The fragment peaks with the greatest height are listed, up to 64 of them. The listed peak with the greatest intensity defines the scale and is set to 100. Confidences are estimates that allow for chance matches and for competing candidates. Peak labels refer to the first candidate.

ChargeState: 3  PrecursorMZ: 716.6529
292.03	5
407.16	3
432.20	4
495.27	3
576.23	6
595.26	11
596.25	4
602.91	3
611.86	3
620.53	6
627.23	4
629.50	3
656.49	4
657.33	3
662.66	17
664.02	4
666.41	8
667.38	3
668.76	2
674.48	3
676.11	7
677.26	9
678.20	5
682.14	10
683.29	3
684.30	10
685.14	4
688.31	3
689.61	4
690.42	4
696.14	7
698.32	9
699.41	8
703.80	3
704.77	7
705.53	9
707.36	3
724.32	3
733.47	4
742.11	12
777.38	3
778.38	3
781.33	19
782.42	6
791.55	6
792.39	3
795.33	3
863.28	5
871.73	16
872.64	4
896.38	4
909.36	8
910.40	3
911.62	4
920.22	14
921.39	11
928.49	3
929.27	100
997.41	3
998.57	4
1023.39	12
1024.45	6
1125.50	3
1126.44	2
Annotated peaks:
407.16,b3
432.20,y3
576.23,y9^2
595.26,y4
596.25,y4 M+1
662.66,y16^3
666.41,b5
667.38,b5 M+1
677.26,y11^2
684.30,b11^2
724.32,y5
742.11,y12^2
781.33,y6
782.42,y6 M+1
791.55,y13^2
795.33,b6
871.73,y14^2
896.38,b7
909.36,y7
910.40,y7 M+1
929.27,y15^2
997.41,b8
1023.39,y8
1024.45,y8 M+1
1125.50,b9
1126.44,b9 M+1
First choice: YKDC[Carbamidomethyl]VETTKNQGEYC[Carbamidomethyl]PR
Probability: 99%
Other possibilities: none found
PTMs: carbamidomethylation on C4 and carbamidomethylation on C15 | Elemental formula: C89H138N26O32S2 | Theoretical neutral mass: 2146.9412 Da | Share of listed intensity explained: 60% | Bonds covered: 14 of 16 | Protein: Probable helicase senataxin (Setx, A2AKX3) | Protein's organism: Mus musculus | Measured neutral mass: 2146.937 Da | Residues whose order the peaks leave open: C15-R17

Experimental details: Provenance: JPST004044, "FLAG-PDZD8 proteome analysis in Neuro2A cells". The sample is from Mus musculus. Recorded for this sample: strain: Neuro2A; material: cells; extract: FLAG immunoprecipitate. For digestion, trypsin was used. Acquisition instrument: LTQ Orbitrap. Fragment m/z values are accurate only to about 0.5.